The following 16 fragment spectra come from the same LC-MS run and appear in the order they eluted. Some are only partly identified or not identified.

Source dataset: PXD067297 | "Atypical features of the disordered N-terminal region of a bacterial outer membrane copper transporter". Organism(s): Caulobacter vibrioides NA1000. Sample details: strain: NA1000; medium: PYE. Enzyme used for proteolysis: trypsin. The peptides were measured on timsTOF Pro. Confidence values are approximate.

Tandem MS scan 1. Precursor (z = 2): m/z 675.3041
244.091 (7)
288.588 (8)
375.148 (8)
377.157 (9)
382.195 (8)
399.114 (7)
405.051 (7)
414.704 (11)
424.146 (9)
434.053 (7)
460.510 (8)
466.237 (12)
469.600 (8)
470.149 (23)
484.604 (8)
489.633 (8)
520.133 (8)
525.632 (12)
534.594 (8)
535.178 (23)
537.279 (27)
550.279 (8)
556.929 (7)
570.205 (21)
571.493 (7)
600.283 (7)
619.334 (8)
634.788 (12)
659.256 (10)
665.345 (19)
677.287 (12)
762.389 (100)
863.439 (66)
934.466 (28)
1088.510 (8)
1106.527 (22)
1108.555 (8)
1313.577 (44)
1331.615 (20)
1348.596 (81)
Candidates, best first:
1. DQN(+0.98)GATPQAYQR [95%]
Mass error: -5.3 ppm
Share of listed intensity explained: 48%
Bond coverage: 7 of 11
Peak identities:
* 466.237 = y3
* 537.279 = y4
* 665.345 = y5
* 762.389 = y6
* 863.439 = y7
* 934.466 = y8
* 1106.527 = y10
* 244.091 = b2
* 1088.510 = y10-18
* 399.114 = b4-17
* 470.149 = b5-17
* 570.205 = b6-18

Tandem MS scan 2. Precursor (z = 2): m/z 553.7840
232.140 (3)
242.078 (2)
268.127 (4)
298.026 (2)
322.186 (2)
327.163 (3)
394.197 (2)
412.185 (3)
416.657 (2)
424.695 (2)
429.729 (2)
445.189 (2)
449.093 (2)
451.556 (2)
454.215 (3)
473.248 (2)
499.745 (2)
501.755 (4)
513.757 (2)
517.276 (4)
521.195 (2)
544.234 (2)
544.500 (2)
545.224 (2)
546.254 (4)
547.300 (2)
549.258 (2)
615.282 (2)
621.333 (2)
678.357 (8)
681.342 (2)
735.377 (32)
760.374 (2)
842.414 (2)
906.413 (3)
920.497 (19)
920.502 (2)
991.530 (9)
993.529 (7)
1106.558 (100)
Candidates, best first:
1. DAK(+57.02)GGAVEFR [90%]
Mass error: +1.6 ppm
Share of listed intensity explained: 68%
Bond coverage: 6 of 9
Peak identities:
* 322.186 = y2
* 621.333 = y5
* 678.357 = y6
* 735.377 = y7
* 920.497 = y8
* 991.530 = y9
* 412.185 = b4-17
* 1106.558 = p

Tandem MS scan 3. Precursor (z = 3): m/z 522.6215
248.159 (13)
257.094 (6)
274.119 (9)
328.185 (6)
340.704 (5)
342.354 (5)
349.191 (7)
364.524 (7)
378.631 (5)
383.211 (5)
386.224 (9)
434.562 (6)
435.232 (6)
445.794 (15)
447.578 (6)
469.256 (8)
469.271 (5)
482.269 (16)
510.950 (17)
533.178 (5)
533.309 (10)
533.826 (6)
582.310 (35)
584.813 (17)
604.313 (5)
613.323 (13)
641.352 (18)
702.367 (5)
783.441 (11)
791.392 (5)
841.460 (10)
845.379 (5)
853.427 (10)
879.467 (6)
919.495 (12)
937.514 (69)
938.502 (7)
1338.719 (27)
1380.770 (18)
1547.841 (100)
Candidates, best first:
1. QVLC(+57.02)KPGSITPHTK [99%]
Mass error: +2.0 ppm
Share of listed intensity explained: 43%
Bond coverage: 7 of 13
Termini: one end was not made by the enzyme
Peak identities:
* 248.159 = y2
* 482.269 = y4
* 783.441 = y7
* 937.514 = y9
* 469.256 = y9(2+)
* 533.309 = y10(2+)
* 613.323 = y11(2+)
* 1338.719 = y12
* 919.495 = y9-18
* 604.313 = y11-18(2+)
* 383.211 = b7-18(2+)
* 853.427 = b8-17
* 582.310 = b11-18(2+)

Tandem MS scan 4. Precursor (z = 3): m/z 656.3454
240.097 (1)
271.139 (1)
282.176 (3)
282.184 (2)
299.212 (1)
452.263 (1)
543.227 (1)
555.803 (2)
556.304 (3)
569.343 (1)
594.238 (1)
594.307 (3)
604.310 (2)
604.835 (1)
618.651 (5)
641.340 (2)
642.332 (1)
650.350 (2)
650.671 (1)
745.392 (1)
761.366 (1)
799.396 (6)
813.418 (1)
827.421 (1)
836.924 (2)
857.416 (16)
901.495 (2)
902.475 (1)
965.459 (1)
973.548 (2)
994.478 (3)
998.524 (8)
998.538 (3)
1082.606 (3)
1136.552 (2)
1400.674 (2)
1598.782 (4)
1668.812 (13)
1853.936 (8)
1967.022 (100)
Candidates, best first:
1. IK(+57.02)AAQYVAAHPGEVC(+57.02)PAK [35%]
2. another sequence or form [65%]
Peak identities:
* 857.416 = y8
* 994.478 = y9
* 1136.552 = y11
* 799.396 = y15(2+)
* 1668.812 = y16
* 1853.936 = y17
* 618.651 = y17(3+)
* 299.212 = b2
* 569.343 = b5
* 973.548 = b9
* 555.803 = b10(2+)
* 282.184 = b2-17
* 650.350 = p-18(3+)
* 650.671 = p-17(3+)
* 1967.022 = p
* 271.139 = internal-AAQ
* 543.227 = internal-PGEVC(+57.02)

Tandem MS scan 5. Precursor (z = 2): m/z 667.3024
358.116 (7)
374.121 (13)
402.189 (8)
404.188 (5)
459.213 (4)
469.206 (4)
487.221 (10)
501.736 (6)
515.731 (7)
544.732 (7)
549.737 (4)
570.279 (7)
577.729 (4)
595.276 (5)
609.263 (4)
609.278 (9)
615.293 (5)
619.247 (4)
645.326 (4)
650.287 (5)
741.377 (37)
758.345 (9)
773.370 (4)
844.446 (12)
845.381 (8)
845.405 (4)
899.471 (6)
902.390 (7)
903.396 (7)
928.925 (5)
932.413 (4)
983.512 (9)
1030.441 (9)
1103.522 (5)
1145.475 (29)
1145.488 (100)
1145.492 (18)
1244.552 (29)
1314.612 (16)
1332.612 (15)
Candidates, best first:
1. GMGRPC(+57.02)VSGAGDVA [99%]
Mass error: -0.9 ppm
Share of listed intensity explained: 44%
Bond coverage: 8 of 13
Termini: one end was not made by the enzyme
Peak identities:
* 932.413 = y10
* 402.189 = b4
* 758.345 = b7
* 845.381 = b8
* 902.390 = b9
* 487.221 = b10(2+)
* 1030.441 = b11
* 515.731 = b11(2+)
* 1145.488 = b12
* 1244.552 = b13
* 903.396 = b9 13C

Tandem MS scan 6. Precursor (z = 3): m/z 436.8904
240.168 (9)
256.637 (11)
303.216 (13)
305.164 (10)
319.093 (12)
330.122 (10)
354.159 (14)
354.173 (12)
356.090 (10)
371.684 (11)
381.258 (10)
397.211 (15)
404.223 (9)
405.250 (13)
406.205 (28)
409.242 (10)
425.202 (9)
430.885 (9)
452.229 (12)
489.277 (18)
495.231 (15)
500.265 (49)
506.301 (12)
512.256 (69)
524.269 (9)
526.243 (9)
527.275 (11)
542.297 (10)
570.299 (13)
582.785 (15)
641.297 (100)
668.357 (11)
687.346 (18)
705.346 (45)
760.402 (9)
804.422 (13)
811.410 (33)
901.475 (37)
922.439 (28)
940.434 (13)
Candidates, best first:
1. T(-18.01)ATLEAVEHAER [20%]
2. TAT(-18.01)LEAVEHAER [20%]
3. another sequence or form [60%]
Peak identities for the leading candidate:
* 512.256 = y4
* 256.637 = y4(2+)
* 641.297 = y5
* 811.410 = y7
* 406.205 = y7(2+)
* 940.434 = y8
* 527.275 = y9(2+)
* 668.357 = b7
* 495.231 = y4-17
* 922.439 = y8-18
* 430.885 = p-18(3+)

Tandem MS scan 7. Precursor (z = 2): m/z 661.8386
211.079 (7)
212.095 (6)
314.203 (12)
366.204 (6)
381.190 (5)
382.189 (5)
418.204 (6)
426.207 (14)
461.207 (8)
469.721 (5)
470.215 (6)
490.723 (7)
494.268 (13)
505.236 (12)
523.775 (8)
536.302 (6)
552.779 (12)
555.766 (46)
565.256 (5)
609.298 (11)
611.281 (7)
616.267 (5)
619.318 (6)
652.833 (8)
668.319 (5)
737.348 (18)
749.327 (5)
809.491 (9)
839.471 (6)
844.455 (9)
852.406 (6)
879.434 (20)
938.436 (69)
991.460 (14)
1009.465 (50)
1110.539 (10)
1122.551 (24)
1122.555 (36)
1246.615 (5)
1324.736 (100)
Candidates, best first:
1. SILASNQDLHPQ [99%]
Mass error: +0.0 ppm
Share of listed intensity explained: 47%
Bond coverage: 8 of 11
Termini: one end was not made by the enzyme
Peak identities:
* 381.190 = y3
* 494.268 = y4
* 609.298 = y5
* 737.348 = y6
* 426.207 = y7(2+)
* 938.436 = y8
* 469.721 = y8(2+)
* 1009.465 = y9
* 505.236 = y9(2+)
* 1122.555 = y10
* 314.203 = b3
* 461.207 = y8-17(2+)
* 991.460 = y9-18
* 552.779 = y10-18(2+)
* 652.833 = p-18(2+)

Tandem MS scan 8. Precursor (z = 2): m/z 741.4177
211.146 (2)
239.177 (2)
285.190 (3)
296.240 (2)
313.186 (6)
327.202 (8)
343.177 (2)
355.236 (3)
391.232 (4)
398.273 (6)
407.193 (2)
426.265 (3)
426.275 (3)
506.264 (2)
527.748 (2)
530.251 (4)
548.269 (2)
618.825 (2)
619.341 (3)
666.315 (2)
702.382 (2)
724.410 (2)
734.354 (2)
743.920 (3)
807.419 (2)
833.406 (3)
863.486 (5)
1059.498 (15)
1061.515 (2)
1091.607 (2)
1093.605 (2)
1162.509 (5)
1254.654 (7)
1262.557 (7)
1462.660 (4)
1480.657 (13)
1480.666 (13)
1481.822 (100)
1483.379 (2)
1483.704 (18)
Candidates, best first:
1. VKYDLTSGSATLVK [90%]
Mass error: +4.8 ppm
Share of listed intensity explained: 49%
Bond coverage: 6 of 13
Termini: one end was not made by the enzyme
Peak identities:
* 863.486 = y9
* 1091.607 = y11
* 1254.654 = y12
* 391.232 = b3
* 506.264 = b4
* 619.341 = b5
* 807.419 = b7
* 618.825 = b12(2+)
* 211.146 = b2-17
* 702.382 = b6-18
* 1481.822 = p

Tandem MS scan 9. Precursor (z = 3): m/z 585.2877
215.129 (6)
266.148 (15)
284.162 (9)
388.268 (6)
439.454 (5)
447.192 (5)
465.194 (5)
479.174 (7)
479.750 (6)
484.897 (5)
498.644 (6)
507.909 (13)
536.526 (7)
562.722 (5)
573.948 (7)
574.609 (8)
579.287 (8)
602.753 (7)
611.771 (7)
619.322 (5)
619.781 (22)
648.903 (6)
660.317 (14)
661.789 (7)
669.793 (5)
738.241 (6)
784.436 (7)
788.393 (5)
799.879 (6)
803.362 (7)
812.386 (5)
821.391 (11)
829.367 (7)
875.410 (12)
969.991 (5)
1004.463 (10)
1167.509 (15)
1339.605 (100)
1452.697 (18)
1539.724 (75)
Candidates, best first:
1. LTSITAYENTH(+57.02)GFSR [70%]
2. another sequence or form [30%]
Peak identities:
* 660.317 = y5
* 875.410 = y7
* 1004.463 = y8
* 1167.509 = y9
* 619.781 = y10(2+)
* 1339.605 = y11
* 1452.697 = y12
* 484.897 = y12(3+)
* 1539.724 = y13
* 661.789 = y11-17(2+)
* 812.386 = y14-17(2+)
* 284.162 = b3-18
* 579.287 = p-18(3+)
* 465.194 = internal-TAYE

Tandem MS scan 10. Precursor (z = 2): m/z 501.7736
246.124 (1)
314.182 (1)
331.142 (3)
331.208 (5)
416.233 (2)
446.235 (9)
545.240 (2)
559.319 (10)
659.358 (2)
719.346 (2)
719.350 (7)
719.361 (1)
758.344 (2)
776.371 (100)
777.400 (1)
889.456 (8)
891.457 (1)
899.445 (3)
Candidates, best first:
1. LLGFDD(-18.01)RGK [15%]
2. LLGFD(-18.01)DRGK [15%]
3. another sequence or form [70%]
Peak identities for the leading candidate:
* 719.346 = y6
* 776.371 = y7
* 889.456 = y8
* 758.344 = y7-18

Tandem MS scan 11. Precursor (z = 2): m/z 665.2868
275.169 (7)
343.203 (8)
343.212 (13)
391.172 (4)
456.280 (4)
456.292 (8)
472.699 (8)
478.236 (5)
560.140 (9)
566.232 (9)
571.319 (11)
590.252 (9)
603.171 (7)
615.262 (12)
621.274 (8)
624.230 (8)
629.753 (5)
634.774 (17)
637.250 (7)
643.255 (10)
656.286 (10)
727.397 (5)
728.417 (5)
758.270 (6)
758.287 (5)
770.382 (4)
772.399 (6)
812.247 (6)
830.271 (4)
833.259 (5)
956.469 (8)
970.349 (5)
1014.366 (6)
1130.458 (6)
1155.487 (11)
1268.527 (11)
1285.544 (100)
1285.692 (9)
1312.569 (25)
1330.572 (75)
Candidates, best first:
1. TVADYGVDIAPR with an iron(III) ion in place of three protons (+52.911 Da); the site is not settled [40%]
2. another sequence or form [60%]
Peak identities:
* 343.212 = y3
* 456.292 = y4
* 571.319 = y5
* 727.397 = y7
* 603.171 = b5
* 656.286 = p-18(2+)

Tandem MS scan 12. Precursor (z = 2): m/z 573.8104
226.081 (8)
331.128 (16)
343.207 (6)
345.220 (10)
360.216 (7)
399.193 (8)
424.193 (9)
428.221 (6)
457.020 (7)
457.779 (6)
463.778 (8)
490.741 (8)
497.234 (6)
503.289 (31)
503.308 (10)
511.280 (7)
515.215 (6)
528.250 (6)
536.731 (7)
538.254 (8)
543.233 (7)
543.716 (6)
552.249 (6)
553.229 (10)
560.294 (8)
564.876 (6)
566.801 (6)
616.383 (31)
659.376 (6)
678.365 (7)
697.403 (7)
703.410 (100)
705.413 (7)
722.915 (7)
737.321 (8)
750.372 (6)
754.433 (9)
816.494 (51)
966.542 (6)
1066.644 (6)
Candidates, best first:
1. SDQLSLTGGLR [99%]
Mass error: +1.9 ppm
Share of listed intensity explained: 53%
Bond coverage: 5 of 10
Termini: one end was not made by the enzyme
Peak identities:
* 345.220 = y3
* 503.289 = y5
* 616.383 = y6
* 703.410 = y7
* 816.494 = y8
* 331.128 = b3
* 343.207 = y7-18(2+)
* 463.778 = y9-18(2+)

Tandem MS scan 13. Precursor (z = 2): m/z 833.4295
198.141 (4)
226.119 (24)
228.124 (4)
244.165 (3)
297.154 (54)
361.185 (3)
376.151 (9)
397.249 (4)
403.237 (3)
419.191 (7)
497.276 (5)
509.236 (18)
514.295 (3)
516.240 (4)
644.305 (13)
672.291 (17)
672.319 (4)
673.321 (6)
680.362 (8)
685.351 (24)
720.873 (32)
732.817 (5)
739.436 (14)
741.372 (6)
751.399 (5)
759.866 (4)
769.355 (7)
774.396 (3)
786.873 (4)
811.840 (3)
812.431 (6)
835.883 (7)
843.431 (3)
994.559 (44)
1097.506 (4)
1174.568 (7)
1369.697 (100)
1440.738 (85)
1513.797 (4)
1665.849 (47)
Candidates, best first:
1. (+57.02)-PAAPDYPSAPDLVAPK [40%]
2. another sequence or form [60%]
Peak identities:
* 244.165 = y2
* 739.436 = y7
* 994.559 = y10
* 1369.697 = y13
* 685.351 = y13(2+)
* 1440.738 = y14
* 720.873 = y14(2+)
* 226.119 = b2
* 297.154 = b3
* 509.236 = b5
* 672.291 = b6
* 769.355 = b7
* 397.249 = y4-17
* 644.305 = a6
* 1665.849 = p
* 376.151 = internal-PDY
* 419.191 = internal-YPSA

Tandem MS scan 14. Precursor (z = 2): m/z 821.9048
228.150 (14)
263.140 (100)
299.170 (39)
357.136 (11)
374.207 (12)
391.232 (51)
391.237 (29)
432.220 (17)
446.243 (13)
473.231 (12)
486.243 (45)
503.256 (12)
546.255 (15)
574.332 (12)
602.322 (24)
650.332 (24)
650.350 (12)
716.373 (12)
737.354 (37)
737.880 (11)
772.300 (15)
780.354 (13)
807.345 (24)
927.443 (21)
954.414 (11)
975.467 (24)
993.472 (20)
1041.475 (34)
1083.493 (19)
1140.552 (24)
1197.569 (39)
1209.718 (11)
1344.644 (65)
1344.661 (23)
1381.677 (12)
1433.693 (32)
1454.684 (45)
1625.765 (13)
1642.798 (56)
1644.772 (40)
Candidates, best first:
1. AVQFGVNNYC(+57.02)VKPF [99%]
Mass error: -1.4 ppm
Share of listed intensity explained: 62%
Bond coverage: 8 of 13
Termini: one end was not made by the enzyme
Peak identities:
* 263.140 = y2
* 391.232 = y3
* 650.332 = y5
* 927.443 = y7
* 1041.475 = y8
* 1140.552 = y9
* 1197.569 = y10
* 1344.644 = y11
* 299.170 = b3
* 446.243 = b4
* 503.256 = b5
* 602.322 = b6
* 716.373 = b7
* 993.472 = b9
* 374.207 = y3-17
* 486.243 = b5-17
* 975.467 = b9-18
* 574.332 = a6
* 1642.798 = p
* 432.220 = internal-VQFG

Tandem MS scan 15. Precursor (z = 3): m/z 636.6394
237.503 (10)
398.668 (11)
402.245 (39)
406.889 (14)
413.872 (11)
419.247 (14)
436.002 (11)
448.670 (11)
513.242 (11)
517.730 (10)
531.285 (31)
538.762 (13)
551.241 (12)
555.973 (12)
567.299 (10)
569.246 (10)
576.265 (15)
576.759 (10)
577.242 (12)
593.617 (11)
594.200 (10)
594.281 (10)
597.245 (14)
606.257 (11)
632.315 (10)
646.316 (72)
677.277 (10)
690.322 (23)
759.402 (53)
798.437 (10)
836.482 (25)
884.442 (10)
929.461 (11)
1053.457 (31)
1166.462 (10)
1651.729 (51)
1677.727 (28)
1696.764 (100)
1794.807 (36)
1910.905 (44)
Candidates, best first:
1. IVGGVLDQTNVLDEAGVR plus an iron(III) ion in place of three protons (+52.911 Da), site not determined [40%]
2. another sequence or form [60%]
Peak identities:
* 402.245 = y4
* 531.285 = y5
* 646.316 = y6
* 759.402 = y7
* 1794.807 = y17
* 1677.727 = y16-18

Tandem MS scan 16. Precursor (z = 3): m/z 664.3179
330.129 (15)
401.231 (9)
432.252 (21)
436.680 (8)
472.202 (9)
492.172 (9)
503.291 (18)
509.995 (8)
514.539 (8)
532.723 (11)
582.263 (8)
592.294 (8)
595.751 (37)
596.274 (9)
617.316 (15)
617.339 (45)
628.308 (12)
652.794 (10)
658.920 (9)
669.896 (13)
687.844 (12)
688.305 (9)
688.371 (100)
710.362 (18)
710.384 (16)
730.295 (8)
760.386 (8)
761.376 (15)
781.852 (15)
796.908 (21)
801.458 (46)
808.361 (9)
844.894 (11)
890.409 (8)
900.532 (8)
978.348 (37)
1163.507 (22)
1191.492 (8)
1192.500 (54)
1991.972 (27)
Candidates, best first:
1. AEEAAGAPLDIVIANAGVTR with an iron(III) ion in place of three protons (+52.911 Da) (unlocalised) [40%]
2. another sequence or form [60%]
Peak identities:
* 432.252 = y4
* 503.291 = y5
* 617.339 = y6
* 688.371 = y7
* 801.458 = y8
* 401.231 = y8(2+)
* 900.532 = y9
* 760.386 = y15(2+)
* 330.129 = b3
* 472.202 = b5
* 978.348 = b10
* 687.844 = y13-17(2+)